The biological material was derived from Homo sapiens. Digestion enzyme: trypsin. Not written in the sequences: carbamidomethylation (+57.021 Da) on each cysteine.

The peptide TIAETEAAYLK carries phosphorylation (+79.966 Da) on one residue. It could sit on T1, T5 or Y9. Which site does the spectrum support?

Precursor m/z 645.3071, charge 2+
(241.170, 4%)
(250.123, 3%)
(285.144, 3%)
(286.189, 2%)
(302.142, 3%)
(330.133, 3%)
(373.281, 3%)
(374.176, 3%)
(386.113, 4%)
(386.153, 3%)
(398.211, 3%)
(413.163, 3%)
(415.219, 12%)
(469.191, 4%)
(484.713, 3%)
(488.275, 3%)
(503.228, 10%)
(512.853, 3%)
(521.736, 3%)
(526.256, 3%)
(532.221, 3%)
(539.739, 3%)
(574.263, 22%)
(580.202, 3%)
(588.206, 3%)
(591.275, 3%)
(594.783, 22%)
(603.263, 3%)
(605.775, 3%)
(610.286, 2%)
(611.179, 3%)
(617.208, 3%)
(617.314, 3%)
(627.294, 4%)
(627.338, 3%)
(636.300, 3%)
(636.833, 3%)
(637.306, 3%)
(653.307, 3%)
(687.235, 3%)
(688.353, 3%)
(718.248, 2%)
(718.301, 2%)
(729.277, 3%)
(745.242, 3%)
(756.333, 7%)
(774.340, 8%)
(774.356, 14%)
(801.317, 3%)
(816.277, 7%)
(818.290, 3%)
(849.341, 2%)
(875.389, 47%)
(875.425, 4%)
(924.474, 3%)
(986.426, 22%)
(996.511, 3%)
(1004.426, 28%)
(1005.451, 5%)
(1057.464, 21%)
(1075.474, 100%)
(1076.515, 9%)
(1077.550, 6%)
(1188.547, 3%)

The modified residue is Y9: TIAETEAAY[Phospho]LK. Localization to Y9 is in line with y3 at 503.228, y4 at 574.263 and y6 at 774.340; localization to T5 is not. What is seen for y7 at 875.389, y8 at 1004.426 and y9 at 1075.474 fits Y9 and does not fit T1.

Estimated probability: 99%
Matched peaks: 386.113 internal AAY[Phospho]; 415.219 b4; 503.228 y3; 574.263 y4; 594.783 y10(2+); 627.294 b6-H2O; 636.300 parent-H2O(2+); 756.333 y6-H2O; 774.340 y6; 875.389 y7; 986.426 y8-H2O; 1004.426 y8; 1057.464 y9-H2O; 1075.474 y9; 1188.547 y10